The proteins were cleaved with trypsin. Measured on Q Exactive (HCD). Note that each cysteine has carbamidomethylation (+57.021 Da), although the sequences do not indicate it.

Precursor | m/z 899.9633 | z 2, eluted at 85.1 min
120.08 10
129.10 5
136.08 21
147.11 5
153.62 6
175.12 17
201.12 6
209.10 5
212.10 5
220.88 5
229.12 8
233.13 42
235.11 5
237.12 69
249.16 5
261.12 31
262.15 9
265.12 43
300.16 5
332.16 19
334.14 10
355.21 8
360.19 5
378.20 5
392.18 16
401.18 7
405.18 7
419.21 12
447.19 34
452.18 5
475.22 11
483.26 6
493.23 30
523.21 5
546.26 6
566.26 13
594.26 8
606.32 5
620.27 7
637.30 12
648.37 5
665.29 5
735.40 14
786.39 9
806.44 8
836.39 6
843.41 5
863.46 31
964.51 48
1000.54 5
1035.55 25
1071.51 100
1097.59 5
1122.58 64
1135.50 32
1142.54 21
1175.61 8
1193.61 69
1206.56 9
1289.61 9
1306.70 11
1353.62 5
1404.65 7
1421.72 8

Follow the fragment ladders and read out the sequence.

Converting the precursor at m/z 899.9633 (2+) to neutral mass gives 1797.912 Da.

y ions read from the C-terminal end; the starting point is water plus a proton (19.018):
y1 175.12: +156.10 = R
y2 262.15: +87.03 = S
y(n) 648.37: +386.22 = a gap, not read here
y(n) 735.40: +87.03 = S
y(n) 806.44: +71.04 = A
y(n) 863.46: +57.02 = G
y(n) 964.51: +101.05 = T
y(n) 1035.55: +71.04 = A
y(n) 1122.58: +87.03 = S
y(n) 1193.61: +71.03 = A
y(n) 1306.70: +113.09 = L/I
y(n) 1421.72: +115.02 = D
Gap between the last y ion and the whole peptide (MH+): 377.20 = a gap, not read here

b series (read from the N-terminus; start 1.007, a proton):
b2 265.12: +264.11 = a gap consistent with T + Y
b3 378.20: +113.08 = L/I
b4 493.23: +115.03 = D
b5 606.32: +113.09 = L/I

Reading, N- to C-terminus: [gap 264.11]LDLASATGAS[gap 386.22]SR (unresolved stretches are given as masses). Each L may be isoleucine.

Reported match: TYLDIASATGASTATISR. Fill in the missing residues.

264.11 = TY (calculated 264.111)
386.22 = TATI (calculated 386.217)
Its calculated mass is 1797.911 Da, and the precursor gives 1797.912.

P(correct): 99%
Peak labels: 136.08 Y immonium; 175.12 y(1); 201.12 int. IS; 229.12 int. LD; 237.12 a(2); 262.15 y(2); 265.12 b(2); 300.16 int. DIA; 360.19 b(3)-H2O; 378.20 b(3); 392.18 int. YLD; 475.22 b(4)-H2O; 493.23 b(4); 606.32 b(5); 648.37 y(6); 735.40 y(7); 806.44 y(8); 863.46 y(9); 964.51 y(10); 1035.55 y(11); 1122.58 y(12); 1175.61 y(13)-H2O; 1193.61 y(13); 1306.70 y(14); 1421.72 y(15)